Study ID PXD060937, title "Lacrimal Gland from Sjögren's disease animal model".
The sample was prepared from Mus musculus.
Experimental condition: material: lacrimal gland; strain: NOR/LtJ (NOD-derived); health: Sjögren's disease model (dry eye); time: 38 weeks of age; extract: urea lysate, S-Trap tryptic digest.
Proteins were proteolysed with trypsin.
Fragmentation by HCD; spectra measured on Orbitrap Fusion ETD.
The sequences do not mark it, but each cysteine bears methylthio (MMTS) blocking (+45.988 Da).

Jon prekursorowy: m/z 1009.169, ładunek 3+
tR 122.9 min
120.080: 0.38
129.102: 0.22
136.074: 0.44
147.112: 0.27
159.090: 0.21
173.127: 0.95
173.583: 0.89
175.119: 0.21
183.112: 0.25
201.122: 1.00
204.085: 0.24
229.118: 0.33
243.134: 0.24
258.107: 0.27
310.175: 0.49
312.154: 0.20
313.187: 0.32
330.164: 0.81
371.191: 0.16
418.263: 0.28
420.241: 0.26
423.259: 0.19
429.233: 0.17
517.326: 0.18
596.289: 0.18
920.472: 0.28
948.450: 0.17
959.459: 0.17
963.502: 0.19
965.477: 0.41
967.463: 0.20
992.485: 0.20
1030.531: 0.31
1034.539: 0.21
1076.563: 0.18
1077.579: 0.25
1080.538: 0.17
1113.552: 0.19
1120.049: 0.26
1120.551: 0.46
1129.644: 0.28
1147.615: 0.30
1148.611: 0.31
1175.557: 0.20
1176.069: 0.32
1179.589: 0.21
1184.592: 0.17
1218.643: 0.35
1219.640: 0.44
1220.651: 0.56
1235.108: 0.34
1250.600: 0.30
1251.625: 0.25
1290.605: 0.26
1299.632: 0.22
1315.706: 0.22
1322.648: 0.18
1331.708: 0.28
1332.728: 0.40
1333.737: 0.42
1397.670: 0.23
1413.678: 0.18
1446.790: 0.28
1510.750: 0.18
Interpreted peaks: 147.112 [y1], 310.175 [y2], 423.259 [y3], 1113.552 [y8], 1250.600 [y9], 1397.670 [y10], 1510.750 [y11], 1120.049 [y18^2], 201.122 [b2], 330.164 [b3], 429.233 [b4], 129.102 [y1-H2O], 1175.557 [y19-NH3^2], 1290.605 [y21-NH3^2], 183.112 [b2-H2O], 312.154 [b3-H2O], 948.450 [b17-NH3^2], 173.127 [a2], 120.080 [imm(F)], 136.074 [imm(Y)], 159.090 [imm(W)], 1120.551 [y18^2 iso1]
Candidates: {"TVEVETQGDDLQSLLFHFLDEWLYK": "fairly high"}
Intensity explained: 40%
Backbone bonds with an ion: 11 of 24
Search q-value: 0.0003
From protein: Protein archease (Zbtb8os, Q505B7)
Position in protein: 75-99
Taxon: Mus musculus